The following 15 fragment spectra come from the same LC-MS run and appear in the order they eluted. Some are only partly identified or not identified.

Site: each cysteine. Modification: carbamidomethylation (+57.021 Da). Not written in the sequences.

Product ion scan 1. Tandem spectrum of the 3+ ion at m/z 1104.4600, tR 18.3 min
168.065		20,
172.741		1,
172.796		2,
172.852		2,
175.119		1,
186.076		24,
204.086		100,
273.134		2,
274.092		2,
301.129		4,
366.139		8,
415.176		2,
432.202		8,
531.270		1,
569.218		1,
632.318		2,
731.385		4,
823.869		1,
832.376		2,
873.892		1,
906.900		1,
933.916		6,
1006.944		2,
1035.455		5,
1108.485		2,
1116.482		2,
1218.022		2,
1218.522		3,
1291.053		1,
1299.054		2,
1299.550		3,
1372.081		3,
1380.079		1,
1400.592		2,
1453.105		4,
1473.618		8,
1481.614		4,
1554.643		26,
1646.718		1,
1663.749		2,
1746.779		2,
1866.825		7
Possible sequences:
- HYTN(HexNAc5Hex3Fuc1)SSQDVTVPCR (confidence 90%)
Modifications: an N-glycan of composition HexNAc5Hex3Fuc1 on N4
Elemental formula: C132H211N27O69S
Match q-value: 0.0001
Stretches of unproven order: H1-Y2, T3-D8, P12-C13
Assignments: oxonium HexNAc-2H2O (168.065); y1 (175.119); oxonium HexNAc-H2O (186.076); oxonium HexNAc (204.086); a2 (273.134); b2 (301.129); oxonium HexHexNAc (366.139); y3-17 (415.176); y3 (432.202); y4 (531.270); y5 (632.318); y6 (731.385); Y0^2 (832.376); Y1^2 (933.916); Y1+Fuc^2 (1006.944); Y2^2 (1035.455); Y2+Fuc^2 (1108.485); Y3^2 (1116.482); Y0 (1663.749); Y1 (1866.825)

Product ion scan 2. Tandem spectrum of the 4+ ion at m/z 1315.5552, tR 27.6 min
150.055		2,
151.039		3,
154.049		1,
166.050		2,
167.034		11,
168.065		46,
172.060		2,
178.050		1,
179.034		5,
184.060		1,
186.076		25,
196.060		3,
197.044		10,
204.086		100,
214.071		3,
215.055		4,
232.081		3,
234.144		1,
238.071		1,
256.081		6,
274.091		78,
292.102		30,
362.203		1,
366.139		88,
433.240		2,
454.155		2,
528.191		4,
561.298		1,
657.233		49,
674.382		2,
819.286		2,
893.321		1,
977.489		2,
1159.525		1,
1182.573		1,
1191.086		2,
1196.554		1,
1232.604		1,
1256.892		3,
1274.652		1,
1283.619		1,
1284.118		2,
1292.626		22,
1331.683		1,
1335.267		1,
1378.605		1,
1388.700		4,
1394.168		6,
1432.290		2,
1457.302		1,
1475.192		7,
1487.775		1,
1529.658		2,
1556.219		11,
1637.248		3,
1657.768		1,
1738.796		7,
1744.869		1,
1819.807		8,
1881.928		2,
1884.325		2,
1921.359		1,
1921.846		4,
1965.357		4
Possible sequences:
- NNATVHEQVGGPSLTSDLQAQSK with an N-glycan of about 2878 Da, composition not settled (confidence 90%)
Assignments: oxonium HexNAc-2H2O (168.065); oxonium HexNAc-H2O (186.076); oxonium HexNAc (204.086); y2 (234.144); oxonium NeuAc-H2O (274.091); oxonium NeuAc (292.102); y3 (362.203); oxonium HexHexNAc (366.139); y4 (433.240); oxonium Hex2HexNAc (528.191); y5 (561.298); oxonium HexHexNAcNeuAc (657.233); y6 (674.382); y9 (977.489); Y0^2 (1191.086); y12 (1274.652); Y1^2 (1292.626); y13 (1331.683); y14 (1388.700); Y2^2 (1394.168); Y3^2 (1475.192); y15 (1487.775); Y4^2 (1556.219); Y5^2 (1637.248); y17 (1744.869); y18 (1881.928)

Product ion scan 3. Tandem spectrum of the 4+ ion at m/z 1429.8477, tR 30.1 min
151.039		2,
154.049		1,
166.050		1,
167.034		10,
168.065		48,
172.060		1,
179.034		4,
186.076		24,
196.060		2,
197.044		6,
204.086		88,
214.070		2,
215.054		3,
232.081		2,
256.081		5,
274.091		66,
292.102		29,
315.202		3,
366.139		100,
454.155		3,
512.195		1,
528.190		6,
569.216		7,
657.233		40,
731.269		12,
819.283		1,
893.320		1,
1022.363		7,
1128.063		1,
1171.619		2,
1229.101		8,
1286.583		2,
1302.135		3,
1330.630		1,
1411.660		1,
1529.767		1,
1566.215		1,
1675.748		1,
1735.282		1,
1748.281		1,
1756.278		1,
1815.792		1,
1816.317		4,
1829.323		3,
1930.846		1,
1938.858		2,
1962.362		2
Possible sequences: none found

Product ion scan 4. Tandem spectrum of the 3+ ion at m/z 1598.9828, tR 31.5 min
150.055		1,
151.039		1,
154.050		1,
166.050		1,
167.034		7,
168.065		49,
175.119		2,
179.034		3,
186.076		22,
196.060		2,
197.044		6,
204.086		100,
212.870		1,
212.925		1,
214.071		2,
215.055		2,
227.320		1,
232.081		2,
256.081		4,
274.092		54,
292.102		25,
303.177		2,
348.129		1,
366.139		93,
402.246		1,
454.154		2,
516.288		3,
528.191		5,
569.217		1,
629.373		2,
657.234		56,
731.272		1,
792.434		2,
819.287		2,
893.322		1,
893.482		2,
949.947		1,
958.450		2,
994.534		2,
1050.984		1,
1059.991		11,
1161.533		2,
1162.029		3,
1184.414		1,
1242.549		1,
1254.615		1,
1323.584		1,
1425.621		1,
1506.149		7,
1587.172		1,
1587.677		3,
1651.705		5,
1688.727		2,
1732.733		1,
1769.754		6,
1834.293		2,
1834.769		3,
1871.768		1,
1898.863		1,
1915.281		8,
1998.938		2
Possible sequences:
- QDQCIYNTTYLNVQR carrying about 2879 Da of N-glycan of unsettled composition (confidence 90%)
Assignments: oxonium HexNAc-2H2O (168.065); y1 (175.119); oxonium HexNAc-H2O (186.076); oxonium HexNAc (204.086); oxonium NeuAc-H2O (274.092); oxonium NeuAc (292.102); y2 (303.177); oxonium HexHexNAc (366.139); y3 (402.246); y4 (516.288); oxonium Hex2HexNAc (528.191); y5 (629.373); oxonium HexHexNAcNeuAc (657.234); y6 (792.434); y7 (893.482); Y0^2 (958.450); y8 (994.534); Y1^2 (1059.991); Y2^2 (1161.533); Y2^2 isotope (1162.029); Y3^2 (1242.549); y10-17 (1254.615); Y4^2 (1323.584)

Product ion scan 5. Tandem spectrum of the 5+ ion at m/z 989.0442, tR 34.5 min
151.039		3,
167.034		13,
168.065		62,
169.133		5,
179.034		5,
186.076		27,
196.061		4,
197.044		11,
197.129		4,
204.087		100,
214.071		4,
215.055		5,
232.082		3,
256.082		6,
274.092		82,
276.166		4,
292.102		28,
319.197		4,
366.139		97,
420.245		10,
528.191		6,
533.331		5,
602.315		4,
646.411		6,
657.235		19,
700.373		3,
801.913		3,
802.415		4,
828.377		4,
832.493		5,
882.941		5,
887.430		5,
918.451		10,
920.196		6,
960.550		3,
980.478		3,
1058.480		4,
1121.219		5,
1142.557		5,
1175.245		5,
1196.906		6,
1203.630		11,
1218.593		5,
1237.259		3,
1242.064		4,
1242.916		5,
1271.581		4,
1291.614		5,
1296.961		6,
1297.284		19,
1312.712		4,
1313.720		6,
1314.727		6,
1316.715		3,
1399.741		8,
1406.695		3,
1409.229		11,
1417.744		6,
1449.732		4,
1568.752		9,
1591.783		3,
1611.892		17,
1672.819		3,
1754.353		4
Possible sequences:
- M(ox)VSHHN(HexNAc5Hex4NeuAc2)LTTGATLINEQWLLTTAK (confidence 90%)
Modifications: oxidation on M1 and an N-glycan of composition HexNAc5Hex4NeuAc2 on N6
Elemental formula: C204H330N40O98S
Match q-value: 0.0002
Stretches of unproven order: M1-L13, N15-E16, T22-K24
Assignments: oxonium HexNAc-2H2O (168.065); oxonium HexNAc-H2O (186.076); oxonium HexNAc (204.087); oxonium NeuAc-H2O (274.092); oxonium NeuAc (292.102); y3 (319.197); oxonium HexHexNAc (366.139); y4 (420.245); oxonium Hex2HexNAc (528.191); y5 (533.331); y10^2 (602.315); y6 (646.411); oxonium HexHexNAcNeuAc (657.235); y7 (832.493); y8 (960.550); Y4^3 (1142.557); y10 (1203.630); y11 (1316.715); Y1^2 (1449.732)

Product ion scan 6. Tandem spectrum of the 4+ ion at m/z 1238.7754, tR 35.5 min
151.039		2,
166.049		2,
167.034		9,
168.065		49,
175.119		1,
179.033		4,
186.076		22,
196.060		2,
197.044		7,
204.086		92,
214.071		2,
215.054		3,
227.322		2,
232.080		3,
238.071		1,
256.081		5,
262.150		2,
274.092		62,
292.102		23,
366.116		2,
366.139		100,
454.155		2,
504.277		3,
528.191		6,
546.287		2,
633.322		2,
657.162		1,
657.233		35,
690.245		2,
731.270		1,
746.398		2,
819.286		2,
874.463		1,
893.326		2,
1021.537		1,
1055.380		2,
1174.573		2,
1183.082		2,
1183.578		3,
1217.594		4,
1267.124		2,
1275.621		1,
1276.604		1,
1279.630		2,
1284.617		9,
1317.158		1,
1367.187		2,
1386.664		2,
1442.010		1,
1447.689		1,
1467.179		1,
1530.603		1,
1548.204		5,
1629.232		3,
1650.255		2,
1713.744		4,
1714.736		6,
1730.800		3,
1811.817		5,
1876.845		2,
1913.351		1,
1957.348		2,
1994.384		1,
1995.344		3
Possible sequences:
- AALAAFNAQNNGSNFQLEEISR with an N-glycan of about 2587 Da, composition not settled (confidence 90%)
Assignments: oxonium HexNAc-2H2O (168.065); y1 (175.119); oxonium HexNAc-H2O (186.076); oxonium HexNAc (204.086); y2 (262.150); oxonium NeuAc-H2O (274.092); oxonium NeuAc (292.102); oxonium HexHexNAc (366.139); y4 (504.277); oxonium Hex2HexNAc (528.191); y5 (633.322); oxonium HexHexNAcNeuAc (657.233); y6 (746.398); y7 (874.463); y8 (1021.537); Y0^2 (1183.082); Y0^2 isotope (1183.578); y11 (1279.630); Y1^2 (1284.617); Y3^2 (1467.179); Y4^2 (1548.204); Y5^2 (1629.232)

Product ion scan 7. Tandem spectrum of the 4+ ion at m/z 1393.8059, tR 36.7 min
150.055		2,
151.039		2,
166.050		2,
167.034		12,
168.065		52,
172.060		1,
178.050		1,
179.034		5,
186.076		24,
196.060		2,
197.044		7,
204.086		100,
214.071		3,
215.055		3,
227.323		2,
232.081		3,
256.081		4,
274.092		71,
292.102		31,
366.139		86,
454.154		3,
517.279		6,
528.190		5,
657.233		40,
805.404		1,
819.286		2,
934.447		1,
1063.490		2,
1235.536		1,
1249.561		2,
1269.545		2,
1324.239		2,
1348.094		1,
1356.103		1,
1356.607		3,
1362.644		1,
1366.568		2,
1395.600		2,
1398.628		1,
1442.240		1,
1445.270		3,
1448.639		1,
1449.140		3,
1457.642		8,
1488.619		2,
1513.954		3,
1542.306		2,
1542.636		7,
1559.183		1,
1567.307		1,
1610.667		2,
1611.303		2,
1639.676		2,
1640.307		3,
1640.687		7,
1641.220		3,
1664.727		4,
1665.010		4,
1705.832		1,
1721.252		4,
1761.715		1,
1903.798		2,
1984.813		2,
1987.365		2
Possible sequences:
- ELPGVCN(HexNAc5Hex6NeuAc3)ETM(ox)MALWEECKPCLK (confidence 90%)
Modifications: an N-glycan of composition HexNAc5Hex6NeuAc3 on N7 and oxidation on M10
Elemental formula: C223H359N37O116S5
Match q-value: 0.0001
Stretches of unproven order: E1-A12, C17-K18, P19-K22
Assignments: oxonium HexNAc-2H2O (168.065); oxonium HexNAc-H2O (186.076); oxonium HexNAc (204.086); oxonium NeuAc-H2O (274.092); oxonium NeuAc (292.102); oxonium HexHexNAc (366.139); y4 (517.279); oxonium Hex2HexNAc (528.190); oxonium HexHexNAcNeuAc (657.233); y6 (805.404); y7 (934.447); y8 (1063.490); y9 (1249.561); Y0^2 (1356.103); Y0^2 isotope (1356.607); y10 (1362.644); b13-64 (1398.628); Y1^2 (1457.642); Y2^2 (1559.183)

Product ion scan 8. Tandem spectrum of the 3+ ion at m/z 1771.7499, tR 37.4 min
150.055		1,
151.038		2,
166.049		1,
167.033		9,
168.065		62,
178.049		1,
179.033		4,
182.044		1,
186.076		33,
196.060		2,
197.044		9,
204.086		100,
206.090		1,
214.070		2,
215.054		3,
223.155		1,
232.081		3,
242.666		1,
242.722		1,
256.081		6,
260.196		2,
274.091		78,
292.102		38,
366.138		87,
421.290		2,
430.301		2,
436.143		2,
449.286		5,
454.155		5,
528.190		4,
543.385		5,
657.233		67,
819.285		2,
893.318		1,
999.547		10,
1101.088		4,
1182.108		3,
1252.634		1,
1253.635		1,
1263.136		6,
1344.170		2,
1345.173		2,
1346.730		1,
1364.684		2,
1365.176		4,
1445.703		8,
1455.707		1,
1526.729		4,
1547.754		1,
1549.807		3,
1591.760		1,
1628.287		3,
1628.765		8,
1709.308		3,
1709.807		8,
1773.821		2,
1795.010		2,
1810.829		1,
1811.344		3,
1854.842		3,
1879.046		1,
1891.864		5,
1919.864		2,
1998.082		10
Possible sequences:
- VVLHPN(HexNAc6Hex7NeuAc4)YSQVDIGLIK selected as M+1 (confidence 90%)
Modifications: an N-glycan of composition HexNAc6Hex7NeuAc4 on N6
Elemental formula: C217H351N31O120
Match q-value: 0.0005
Stretches of unproven order: V1-H4, P5-D11, G13-L14, I15-K16
Assignments: oxonium HexNAc-2H2O (168.065); oxonium HexNAc-H2O (186.076); oxonium HexNAc (204.086); y2 (260.196); oxonium NeuAc-H2O (274.091); oxonium NeuAc (292.102); oxonium HexHexNAc (366.138); a4 (421.290); y4 (430.301); b4 (449.286); oxonium Hex2HexNAc (528.190); y5 (543.385); oxonium HexHexNAcNeuAc (657.233); Y1^2 (999.547); Y2^2 (1101.088); Y3^2 (1182.108); b11 (1252.634); b11 isotope (1253.635); Y4^2 (1263.136); Y5^2 (1344.170); y12 (1346.730); Y0 (1795.010); Y1 (1998.082)

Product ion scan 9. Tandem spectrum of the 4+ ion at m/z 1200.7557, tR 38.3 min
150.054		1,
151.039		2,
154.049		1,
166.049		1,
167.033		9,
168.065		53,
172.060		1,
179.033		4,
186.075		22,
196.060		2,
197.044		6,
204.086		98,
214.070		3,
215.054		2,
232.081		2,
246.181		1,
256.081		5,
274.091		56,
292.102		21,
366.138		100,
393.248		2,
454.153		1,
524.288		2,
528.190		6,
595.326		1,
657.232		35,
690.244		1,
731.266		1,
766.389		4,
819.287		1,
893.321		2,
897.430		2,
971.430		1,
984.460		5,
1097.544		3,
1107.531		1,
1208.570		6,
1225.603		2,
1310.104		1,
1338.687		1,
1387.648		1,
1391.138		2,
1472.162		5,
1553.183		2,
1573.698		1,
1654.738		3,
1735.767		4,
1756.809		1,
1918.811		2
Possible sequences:
- TLNQSSDELQLSMGNAMFVK, glycosylated (about 2587 Da of glycan, composition uncertain) (confidence 90%)
Assignments: oxonium HexNAc-2H2O (168.065); oxonium HexNAc-H2O (186.075); oxonium HexNAc (204.086); y2 (246.181); oxonium NeuAc-H2O (274.091); oxonium NeuAc (292.102); oxonium HexHexNAc (366.138); y3 (393.248); y4 (524.288); oxonium Hex2HexNAc (528.190); y5 (595.326); oxonium HexHexNAcNeuAc (657.232); y7 (766.389); y8 (897.430); b9-17 (971.430); y9 (984.460); y10 (1097.544); y11-17 (1208.570); y11 (1225.603); Y2^2 (1310.104); y12 (1338.687); Y3^2 (1391.138); Y4^2 (1472.162); Y5^2 (1553.183); y16 (1756.809)

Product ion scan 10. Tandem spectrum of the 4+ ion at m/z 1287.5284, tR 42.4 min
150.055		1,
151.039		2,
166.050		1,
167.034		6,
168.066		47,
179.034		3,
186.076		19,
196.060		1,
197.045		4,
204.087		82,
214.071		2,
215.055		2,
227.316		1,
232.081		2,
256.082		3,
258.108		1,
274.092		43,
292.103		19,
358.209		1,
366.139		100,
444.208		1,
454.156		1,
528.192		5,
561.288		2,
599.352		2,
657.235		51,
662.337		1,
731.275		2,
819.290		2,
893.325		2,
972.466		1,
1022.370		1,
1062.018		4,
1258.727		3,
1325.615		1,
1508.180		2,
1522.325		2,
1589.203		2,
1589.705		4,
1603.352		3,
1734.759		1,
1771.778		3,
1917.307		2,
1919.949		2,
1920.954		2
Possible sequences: unknown

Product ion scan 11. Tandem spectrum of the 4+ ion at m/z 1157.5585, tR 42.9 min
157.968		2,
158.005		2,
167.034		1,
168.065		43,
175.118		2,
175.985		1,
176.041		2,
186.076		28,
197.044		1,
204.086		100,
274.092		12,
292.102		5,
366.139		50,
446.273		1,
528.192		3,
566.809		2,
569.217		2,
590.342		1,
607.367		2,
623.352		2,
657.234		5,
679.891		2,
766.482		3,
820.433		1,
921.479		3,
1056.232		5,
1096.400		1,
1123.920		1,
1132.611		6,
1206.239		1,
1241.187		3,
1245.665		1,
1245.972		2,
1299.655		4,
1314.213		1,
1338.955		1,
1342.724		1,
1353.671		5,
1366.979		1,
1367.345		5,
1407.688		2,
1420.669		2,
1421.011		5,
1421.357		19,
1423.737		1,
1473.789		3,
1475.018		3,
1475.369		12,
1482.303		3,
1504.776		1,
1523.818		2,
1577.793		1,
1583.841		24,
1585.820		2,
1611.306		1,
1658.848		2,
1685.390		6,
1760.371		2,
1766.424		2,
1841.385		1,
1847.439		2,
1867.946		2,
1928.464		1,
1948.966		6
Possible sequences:
- LSLHRPALEDLLLGSEANLTCTLTGLR, glycosylated (about 1664 Da of glycan, composition uncertain) (confidence 90%)
Assignments: oxonium HexNAc-2H2O (168.065); y1 (175.118); oxonium HexNAc-H2O (186.076); oxonium HexNAc (204.086); oxonium HexHexNAc (366.139); y4 (446.273); oxonium Hex2HexNAc (528.192); b10^2 (566.809); b5-17 (590.342); b5 (607.367); b11^2 (623.352); b12^2 (679.891); y7 (820.433); y8 (921.479); Y1^3 (1056.232); Y2^3 (1123.920); b10 (1132.611); Y0^2 (1482.303); Y1^2 (1583.841); Y2^2 (1685.390); Y4^2 (1847.439); Y5^2 (1928.464)

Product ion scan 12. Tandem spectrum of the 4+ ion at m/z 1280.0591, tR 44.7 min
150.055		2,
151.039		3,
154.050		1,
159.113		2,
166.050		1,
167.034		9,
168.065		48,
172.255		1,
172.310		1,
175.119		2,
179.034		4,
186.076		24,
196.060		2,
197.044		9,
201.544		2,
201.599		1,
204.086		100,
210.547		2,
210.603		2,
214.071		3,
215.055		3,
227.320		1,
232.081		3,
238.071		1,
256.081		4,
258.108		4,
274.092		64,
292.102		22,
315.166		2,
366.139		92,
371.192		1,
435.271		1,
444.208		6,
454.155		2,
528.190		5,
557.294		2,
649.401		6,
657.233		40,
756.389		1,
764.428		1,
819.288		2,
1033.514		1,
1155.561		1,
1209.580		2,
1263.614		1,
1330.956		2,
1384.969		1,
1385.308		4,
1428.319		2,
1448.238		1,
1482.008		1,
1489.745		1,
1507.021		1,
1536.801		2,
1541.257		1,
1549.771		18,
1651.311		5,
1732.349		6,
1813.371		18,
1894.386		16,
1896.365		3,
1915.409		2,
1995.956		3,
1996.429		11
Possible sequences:
- SVQEIQATFFYFTPNKTEDTIFLR, glycosylated (about 2222 Da of glycan, composition uncertain) (confidence 90%)
Assignments: a2 (159.113); oxonium HexNAc-2H2O (168.065); y1 (175.119); oxonium HexNAc-H2O (186.076); oxonium HexNAc (204.086); QE internal (258.108); oxonium NeuAc-H2O (274.092); oxonium NeuAc (292.102); b3 (315.166); oxonium HexHexNAc (366.139); QEI internal (371.192); y3 (435.271); b4 (444.208); oxonium Hex2HexNAc (528.190); b5 (557.294); y5 (649.401); oxonium HexHexNAcNeuAc (657.233); b7 (756.389); y6 (764.428); Y1^3 (1033.514); Y0^2 (1448.238); Y1^2 (1549.771); Y2^2 (1651.311); Y3^2 (1732.349); Y4^2 (1813.371); Y5^2 (1894.386)

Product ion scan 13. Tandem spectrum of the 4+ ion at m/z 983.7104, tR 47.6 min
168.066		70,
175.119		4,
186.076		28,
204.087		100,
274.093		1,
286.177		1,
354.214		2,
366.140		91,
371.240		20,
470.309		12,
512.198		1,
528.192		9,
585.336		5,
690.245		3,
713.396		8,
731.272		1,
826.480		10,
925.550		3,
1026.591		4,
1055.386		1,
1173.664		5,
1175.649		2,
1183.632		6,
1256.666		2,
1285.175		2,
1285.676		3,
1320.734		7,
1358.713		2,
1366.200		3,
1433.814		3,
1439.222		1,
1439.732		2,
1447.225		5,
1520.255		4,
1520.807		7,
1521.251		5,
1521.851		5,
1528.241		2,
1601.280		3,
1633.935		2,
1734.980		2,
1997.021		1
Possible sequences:
- VSN(HexNAc4Hex5Fuc1)QTLSLFFTVLQDVPVR (confidence 90%)
Modifications: an N-glycan of composition HexNAc4Hex5Fuc1 on N3
Elemental formula: C167H271N29O78
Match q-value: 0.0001
Stretches of unproven order: V1-Q4, L6-S7, P17-V18
Assignments: oxonium HexNAc-2H2O (168.066); y1 (175.119); oxonium HexNAc-H2O (186.076); oxonium HexNAc (204.087); y3-17 (354.214); oxonium HexHexNAc (366.140); y3 (371.240); y4 (470.309); oxonium HexHexNAcFuc (512.198); oxonium Hex2HexNAc (528.192); y5 (585.336); y6 (713.396); y7 (826.480); y8 (925.550); y9 (1026.591); y10 (1173.664); Y1^2 (1183.632); Y1+Fuc^2 (1256.666); Y2^2 (1285.175); Y2^2 isotope (1285.676); y11 (1320.734); Y3^2 (1366.200); y12 (1433.814); Y4^2 (1447.225); Y5^2 (1528.241); y14 (1633.935); y15 (1734.980)

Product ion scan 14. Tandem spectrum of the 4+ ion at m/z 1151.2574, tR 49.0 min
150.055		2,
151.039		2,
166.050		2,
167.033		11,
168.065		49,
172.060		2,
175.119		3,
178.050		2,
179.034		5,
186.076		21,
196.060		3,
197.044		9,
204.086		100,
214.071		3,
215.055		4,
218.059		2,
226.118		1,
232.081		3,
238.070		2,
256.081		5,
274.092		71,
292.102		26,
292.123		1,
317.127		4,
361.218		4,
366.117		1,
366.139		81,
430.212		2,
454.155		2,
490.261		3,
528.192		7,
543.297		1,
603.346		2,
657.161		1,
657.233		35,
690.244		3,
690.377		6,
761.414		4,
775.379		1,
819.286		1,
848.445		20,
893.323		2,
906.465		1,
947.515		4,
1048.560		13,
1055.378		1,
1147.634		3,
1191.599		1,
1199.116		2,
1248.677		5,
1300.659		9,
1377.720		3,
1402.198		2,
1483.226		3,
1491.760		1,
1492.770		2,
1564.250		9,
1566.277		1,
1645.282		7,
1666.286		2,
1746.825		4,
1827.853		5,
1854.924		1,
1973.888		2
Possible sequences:
- GCVLLSYLN(HexNAc4Hex5NeuAc2)ETVTVSASLESVR (confidence 90%)
Modifications: an N-glycan of composition HexNAc4Hex5NeuAc2 on N9
Elemental formula: C187H309N33O97S
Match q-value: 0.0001
Stretches of unproven order: G1-C2, S6-L8, S20-V21
Assignments: oxonium HexNAc-2H2O (168.065); y1 (175.119); oxonium HexNAc-H2O (186.076); oxonium HexNAc (204.086); b2 (218.059); oxonium NeuAc-H2O (274.092); oxonium NeuAc (292.102); b3 (317.127); y3 (361.218); oxonium HexHexNAc (366.139); b4 (430.212); y4 (490.261); oxonium Hex2HexNAc (528.192); b5 (543.297); y5 (603.346); oxonium HexHexNAcNeuAc (657.233); y6 (690.377); y7 (761.414); b7-18 (775.379); y8 (848.445); y9 (947.515); y10 (1048.560); y11 (1147.634); Y0^2 (1199.116); y12 (1248.677); Y1^2 (1300.659); y13 (1377.720); Y2^2 (1402.198); Y3^2 (1483.226); y14 (1491.760); y14 isotope (1492.770); Y4^2 (1564.250); Y5^2 (1645.282)

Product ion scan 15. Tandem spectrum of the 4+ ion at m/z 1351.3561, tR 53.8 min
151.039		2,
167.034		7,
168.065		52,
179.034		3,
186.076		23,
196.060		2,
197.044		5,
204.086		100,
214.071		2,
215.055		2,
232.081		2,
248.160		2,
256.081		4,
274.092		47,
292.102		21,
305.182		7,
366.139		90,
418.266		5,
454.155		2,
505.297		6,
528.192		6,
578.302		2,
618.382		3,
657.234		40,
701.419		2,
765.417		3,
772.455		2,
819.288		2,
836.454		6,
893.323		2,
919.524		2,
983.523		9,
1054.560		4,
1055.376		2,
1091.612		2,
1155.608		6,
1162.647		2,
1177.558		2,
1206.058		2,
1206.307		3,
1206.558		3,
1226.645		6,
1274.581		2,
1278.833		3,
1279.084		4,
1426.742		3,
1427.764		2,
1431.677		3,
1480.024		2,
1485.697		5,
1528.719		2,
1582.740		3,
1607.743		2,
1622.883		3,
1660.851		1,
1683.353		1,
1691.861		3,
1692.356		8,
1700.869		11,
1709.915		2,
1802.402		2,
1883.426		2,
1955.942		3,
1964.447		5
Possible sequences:
- QLAHQSN(HexNAc4Hex5NeuAc2)STNIFFSPVSIATAFAM(ox)LSLGTK (confidence 90%)
Modifications: an N-glycan of composition HexNAc4Hex5NeuAc2 on N7 and oxidation on M24
Elemental formula: C227H361N43O105S
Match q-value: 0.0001
Stretches of unproven order: Q1-Q5, S6-F13, P15-I18, T29-K30
Assignments: oxonium HexNAc-2H2O (168.065); oxonium HexNAc-H2O (186.076); oxonium HexNAc (204.086); y2 (248.160); oxonium NeuAc-H2O (274.092); oxonium NeuAc (292.102); y3 (305.182); oxonium HexHexNAc (366.139); y4 (418.266); y5 (505.297); oxonium Hex2HexNAc (528.192); b5 (578.302); y6 (618.382); oxonium HexHexNAcNeuAc (657.234); y7-64 (701.419); y7 (765.417); y8-64 (772.455); y8 (836.454); y9-64 (919.524); y9 (983.523); y10 (1054.560); y11-64 (1091.612); y11 (1155.608); y12-64 (1162.647); b11-17 (1177.558); y12 (1226.645); y16 (1622.883); Y1^2 (1700.869); y17 (1709.915); Y2^2 (1802.402); Y3^2 (1883.426); Y4^2 (1964.447)

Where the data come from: Recorded for this sample: material: plasma. Peptides were produced with trypsin as the protease. The spectra were recorded with HCD fragmentation.